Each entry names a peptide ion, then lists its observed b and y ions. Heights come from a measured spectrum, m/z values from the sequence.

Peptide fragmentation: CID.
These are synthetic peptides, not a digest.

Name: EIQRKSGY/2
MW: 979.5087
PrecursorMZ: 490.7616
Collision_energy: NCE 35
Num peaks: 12
182.081 50 y1
239.103 25 y2
326.135 25 y3
369.698 38 y6 2+
371.193 38 b3
400.225 100 b7 2+
426.240 62 y7 2+
454.230 25 y4
527.294 12 b4
610.331 38 y5
655.389 62 b5
738.389 50 y6

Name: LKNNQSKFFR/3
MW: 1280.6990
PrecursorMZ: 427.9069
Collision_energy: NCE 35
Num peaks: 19
175.119 7 y1
235.132 2 y3 2+
242.186 6 b2
299.179 2 y4 2+
322.187 5 y2
342.695 5 y5 2+
356.229 3 b3
406.724 12 y6 2+
463.746 5 y7 2+
469.256 15 y3
470.272 6 b4
480.767 2 b8 2+
520.767 100 y8 2+
554.301 4 b9 2+
584.815 27 y9 2+
597.351 5 y4
598.331 2 b5
684.383 3 y5
685.363 2 b6

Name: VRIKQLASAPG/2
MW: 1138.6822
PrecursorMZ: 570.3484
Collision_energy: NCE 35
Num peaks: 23
173.092 22 y2
244.129 7 y3
256.177 5 b2
313.211 4 b5 2+
369.261 5 b3
386.222 3 y8 2+
402.198 2 y5
405.271 11 b7 2+
442.764 2 y9 2+
448.787 8 b8 2+
484.306 41 b9 2+
497.356 21 b4
515.282 8 y6
520.814 5 y10 2+
532.832 50 b10 2+
625.414 6 b5
643.341 2 y7
738.498 8 b6
771.436 8 y8
809.536 14 b7
884.520 3 y9
896.568 8 b8
967.605 100 b9

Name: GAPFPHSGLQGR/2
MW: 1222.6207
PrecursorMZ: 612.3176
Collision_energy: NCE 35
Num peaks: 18
226.119 2 b3
373.187 4 b4
377.701 2 y7 2+
426.228 41 y8 2+
470.240 1 b5
496.751 10 b10 2+
499.762 1 y9 2+
530.305 5 y5
548.288 100 y10 2+
583.807 2 y11 2+
617.337 5 y6
694.331 2 b7
754.395 4 y7
851.448 49 y8
864.436 2 b9
992.495 1 b10
998.517 4 y9
1095.569 2 y10

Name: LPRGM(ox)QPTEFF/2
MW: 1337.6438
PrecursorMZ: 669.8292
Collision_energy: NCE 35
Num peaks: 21
313.155 34 y2
367.245 6 b3
398.710 1 b7 2+
424.267 4 b4
442.197 3 y3
449.234 6 b8 2+
513.755 47 b9 2+
543.245 2 y4
564.761 11 y9 2+
571.302 10 b5
587.290 100 b10 2+
613.287 20 y10 2+
640.298 46 y5
699.361 60 b6
768.356 4 y6
796.413 2 b7
897.461 13 b8
972.413 4 y8
1026.504 63 b9
1128.514 3 y9
1173.572 3 b10

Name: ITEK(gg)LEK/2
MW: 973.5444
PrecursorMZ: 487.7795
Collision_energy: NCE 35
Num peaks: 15
147.113 10 y1
215.139 31 b2
276.155 14 y2
316.192 1 y4 2+
344.182 3 b3
350.205 1 b5 2+
380.714 3 y5 2+
389.239 18 y3
431.237 61 y6 2+
586.320 13 b4
631.377 33 y4
699.404 30 b5
760.420 100 y5
828.446 45 b6
861.468 46 y6

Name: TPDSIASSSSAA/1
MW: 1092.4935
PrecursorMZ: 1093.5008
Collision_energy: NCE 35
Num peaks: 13
509.220 2 y6
514.251 14 b5
580.257 15 y7
585.288 19 b6
672.320 11 b7
693.341 1 y8
759.352 16 b8
780.373 6 y9
846.384 17 b9
895.400 2 y10
933.416 22 b10
992.453 5 y11
1004.453 100 b11

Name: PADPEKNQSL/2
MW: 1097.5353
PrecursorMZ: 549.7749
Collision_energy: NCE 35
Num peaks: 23
169.097 7 b2
219.134 6 y2
284.124 75 b3
347.193 2 y3
359.690 1 y6 2+
376.682 1 b7 2+
381.177 2 b4
408.217 5 y7 2+
440.712 10 b8 2+
461.235 6 y4
465.730 15 y8 2+
484.228 28 b9 2+
501.249 3 y9 2+
510.219 17 b5
589.330 8 y5
638.314 8 b6
718.373 4 y6
752.357 2 b7
815.426 100 y7
880.416 14 b8
930.453 28 y8
967.448 3 b9
1001.490 6 y9

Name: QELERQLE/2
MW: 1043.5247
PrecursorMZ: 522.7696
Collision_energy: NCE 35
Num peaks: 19
148.060 10 y1
258.108 24 b2
261.145 43 y2
273.156 10 y4 2+
328.672 10 b5 2+
371.193 24 b3
389.203 19 y3
392.701 14 b6 2+
394.219 48 y6 2+
449.243 100 b7 2+
458.740 14 y7 2+
500.235 62 b4
545.304 81 y4
656.336 14 b5
674.347 90 y5
784.395 19 b6
787.431 57 y6
897.479 19 b7
916.473 10 y7